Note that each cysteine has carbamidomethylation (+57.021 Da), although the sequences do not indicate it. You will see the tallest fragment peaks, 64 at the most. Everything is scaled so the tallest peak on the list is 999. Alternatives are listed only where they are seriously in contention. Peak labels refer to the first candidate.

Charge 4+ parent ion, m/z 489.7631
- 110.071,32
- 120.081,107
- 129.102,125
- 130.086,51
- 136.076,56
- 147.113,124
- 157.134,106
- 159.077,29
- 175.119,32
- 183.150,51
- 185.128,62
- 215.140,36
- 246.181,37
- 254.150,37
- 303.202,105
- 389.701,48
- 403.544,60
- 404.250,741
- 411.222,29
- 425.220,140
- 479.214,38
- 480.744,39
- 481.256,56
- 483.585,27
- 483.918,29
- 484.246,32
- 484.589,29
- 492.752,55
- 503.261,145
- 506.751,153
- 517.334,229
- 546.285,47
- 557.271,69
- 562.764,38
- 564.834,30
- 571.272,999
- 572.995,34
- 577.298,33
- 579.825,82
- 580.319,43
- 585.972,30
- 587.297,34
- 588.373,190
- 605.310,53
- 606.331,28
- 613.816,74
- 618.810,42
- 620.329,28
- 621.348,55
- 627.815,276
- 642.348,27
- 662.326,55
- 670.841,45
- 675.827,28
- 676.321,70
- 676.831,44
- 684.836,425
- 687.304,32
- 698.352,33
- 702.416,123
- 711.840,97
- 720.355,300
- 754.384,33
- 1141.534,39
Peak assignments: immonium H (110.07), y1-H2O (129.10), y1-NH3 (130.09), immonium Y (136.08), y1 (147.11), a2 (157.13), internal-TG (159.08), b2 (185.13), internal-IT (215.14), y2 (246.18), y3 (303.20), b7^2 (389.70), y4 (404.25), b8^2 (425.22), b9^2 (506.75), y5 (517.33), b10-NH3^2 (562.76), b10^2 (571.27), y6 (588.37), b11-H2O^2 (618.81), b11^2 (627.82), b12-H2O^2 (675.83), b12-NH3^2 (676.32), b12^2 (684.84), y7 (702.42), b13-NH3^2 (711.84), b13^2 (720.36), b10 (1141.53)
Peptide: ALADRHNAYEINAITGVK (99%)
Calculated mass: 1955.0225 Da; Mass error: +0.4 ppm; Backbone bonds with an ion: 12 of 17; Measured neutral mass: 1955.023 Da

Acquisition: Recorded for this sample: run type: standard. The method of fragmentation was HCD. Source: synthetic peptides.